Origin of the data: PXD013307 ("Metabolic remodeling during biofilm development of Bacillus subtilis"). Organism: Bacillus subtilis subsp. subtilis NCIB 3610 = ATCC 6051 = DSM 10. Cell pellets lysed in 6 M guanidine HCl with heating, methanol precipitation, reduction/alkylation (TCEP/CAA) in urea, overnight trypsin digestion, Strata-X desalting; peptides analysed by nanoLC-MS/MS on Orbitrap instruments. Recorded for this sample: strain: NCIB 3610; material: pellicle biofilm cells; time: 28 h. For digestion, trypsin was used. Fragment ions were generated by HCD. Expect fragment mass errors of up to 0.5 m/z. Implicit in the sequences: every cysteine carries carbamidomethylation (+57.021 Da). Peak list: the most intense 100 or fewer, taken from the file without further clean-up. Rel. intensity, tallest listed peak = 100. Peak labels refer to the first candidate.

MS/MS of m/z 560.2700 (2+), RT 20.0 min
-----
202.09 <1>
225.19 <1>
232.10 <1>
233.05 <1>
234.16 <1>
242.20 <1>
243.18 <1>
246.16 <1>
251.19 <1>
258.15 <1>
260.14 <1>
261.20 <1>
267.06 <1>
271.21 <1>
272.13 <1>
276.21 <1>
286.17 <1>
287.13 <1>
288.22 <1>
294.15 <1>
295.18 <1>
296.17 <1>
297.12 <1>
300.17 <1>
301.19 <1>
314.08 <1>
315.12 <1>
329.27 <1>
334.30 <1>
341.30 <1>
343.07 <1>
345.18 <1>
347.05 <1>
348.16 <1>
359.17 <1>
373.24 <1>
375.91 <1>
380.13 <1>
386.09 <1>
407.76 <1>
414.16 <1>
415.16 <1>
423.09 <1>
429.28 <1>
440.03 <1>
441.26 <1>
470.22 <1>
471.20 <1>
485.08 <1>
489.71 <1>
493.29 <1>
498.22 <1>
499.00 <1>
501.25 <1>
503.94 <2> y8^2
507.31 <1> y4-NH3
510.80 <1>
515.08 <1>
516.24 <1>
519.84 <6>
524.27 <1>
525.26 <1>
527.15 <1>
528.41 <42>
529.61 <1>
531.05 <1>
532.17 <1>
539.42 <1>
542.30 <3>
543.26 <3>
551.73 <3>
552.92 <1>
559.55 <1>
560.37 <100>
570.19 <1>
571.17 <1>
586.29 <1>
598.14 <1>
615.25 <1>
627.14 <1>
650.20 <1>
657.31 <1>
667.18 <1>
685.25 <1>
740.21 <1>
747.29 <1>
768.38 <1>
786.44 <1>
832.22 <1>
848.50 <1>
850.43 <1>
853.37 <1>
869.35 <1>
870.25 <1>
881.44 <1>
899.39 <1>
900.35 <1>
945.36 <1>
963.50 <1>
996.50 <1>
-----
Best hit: IHEDTTFEK
Conf.: 90%
Mods: none
Monoisotopic mass: 1118.5244 Da
Error: +0.9 ppm
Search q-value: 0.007
Species: Bacillus subtilis
Neutral mass: 1118.525 Da